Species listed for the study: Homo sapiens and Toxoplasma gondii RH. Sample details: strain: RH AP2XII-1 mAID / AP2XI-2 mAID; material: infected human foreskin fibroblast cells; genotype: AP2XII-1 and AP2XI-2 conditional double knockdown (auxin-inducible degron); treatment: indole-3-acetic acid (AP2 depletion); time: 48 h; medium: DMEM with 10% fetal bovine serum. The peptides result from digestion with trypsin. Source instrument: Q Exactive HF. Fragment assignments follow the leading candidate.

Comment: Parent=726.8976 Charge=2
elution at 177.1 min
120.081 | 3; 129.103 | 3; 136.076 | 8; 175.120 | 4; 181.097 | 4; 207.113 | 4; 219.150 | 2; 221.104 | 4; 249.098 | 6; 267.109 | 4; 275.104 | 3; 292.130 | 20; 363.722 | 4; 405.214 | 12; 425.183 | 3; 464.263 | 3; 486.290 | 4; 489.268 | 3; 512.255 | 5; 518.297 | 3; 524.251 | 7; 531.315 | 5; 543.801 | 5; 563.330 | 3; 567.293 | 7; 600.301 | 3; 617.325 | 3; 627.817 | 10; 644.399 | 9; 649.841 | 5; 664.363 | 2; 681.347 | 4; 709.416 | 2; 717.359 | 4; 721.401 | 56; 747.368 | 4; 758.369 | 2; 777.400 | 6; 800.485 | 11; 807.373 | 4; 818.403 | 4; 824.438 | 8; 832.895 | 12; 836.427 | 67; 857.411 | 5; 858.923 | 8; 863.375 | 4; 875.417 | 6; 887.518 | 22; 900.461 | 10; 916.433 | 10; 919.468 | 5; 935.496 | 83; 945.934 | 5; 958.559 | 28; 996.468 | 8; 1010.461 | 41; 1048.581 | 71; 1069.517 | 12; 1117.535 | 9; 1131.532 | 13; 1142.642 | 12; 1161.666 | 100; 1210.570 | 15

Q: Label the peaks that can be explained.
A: y1 (175.120); y4 (464.263); y5 (563.330); y7 (721.401); y8 (836.427); y9 (935.496); y10 (1048.581); y11 (1161.666); b2 (292.130); b3 (405.214); b4 (518.297); b2-NH3 (275.104); imm F (120.081); imm Y (136.076)

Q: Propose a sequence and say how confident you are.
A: YQLLVDGTVAAFR (99%)

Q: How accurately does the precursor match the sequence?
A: Error +2.3 ppm vs. calculated m/z 726.8959.